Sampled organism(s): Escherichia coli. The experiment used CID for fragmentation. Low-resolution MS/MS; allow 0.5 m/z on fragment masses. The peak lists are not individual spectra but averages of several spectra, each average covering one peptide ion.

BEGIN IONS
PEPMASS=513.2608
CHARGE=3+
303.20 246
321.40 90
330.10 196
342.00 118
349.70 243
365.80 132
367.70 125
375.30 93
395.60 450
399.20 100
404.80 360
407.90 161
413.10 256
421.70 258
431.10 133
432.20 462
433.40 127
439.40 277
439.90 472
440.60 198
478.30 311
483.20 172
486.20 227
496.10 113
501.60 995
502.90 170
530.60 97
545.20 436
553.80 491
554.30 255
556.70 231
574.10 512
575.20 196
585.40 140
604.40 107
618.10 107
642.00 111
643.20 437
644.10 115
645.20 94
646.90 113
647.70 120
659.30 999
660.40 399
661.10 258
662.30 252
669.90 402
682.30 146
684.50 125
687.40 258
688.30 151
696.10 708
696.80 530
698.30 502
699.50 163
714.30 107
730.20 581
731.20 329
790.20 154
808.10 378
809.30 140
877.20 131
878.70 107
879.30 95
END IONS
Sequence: M[+15.9949]NIAGASFANIEGVK - 0.99
Modifications: oxidation on M1 | Molecular formula: C66H108N18O22S | Source protein: Selenide, water dikinase (selD, P16456) | Location: 209-223 | Protein's organism: Escherichia coli
Fragment matches: 303.20 is y(3) | 432.20 is y(4) | 545.20 is y(5) | 659.30 is y(6) | 730.20 is y(7) | 365.80 is y(7)²⁺ | 877.20 is y(8) | 439.40 is y(8)²⁺ | 574.10 is b(6) | 661.10 is b(7) | 808.10 is b(8) | 404.80 is b(8)²⁺ | 879.30 is b(9) | 439.90 is b(9)²⁺ | 553.80 is b(11)²⁺ | 618.10 is b(12)²⁺ | 646.90 is b(13)²⁺ | 696.80 is b(14)²⁺ | 395.60 is b(8)-H2O²⁺ | 433.40 is y(4) iso1 | 575.20 is b(6) iso1 | 660.40 is y(6) iso1 | 731.20 is y(7) iso1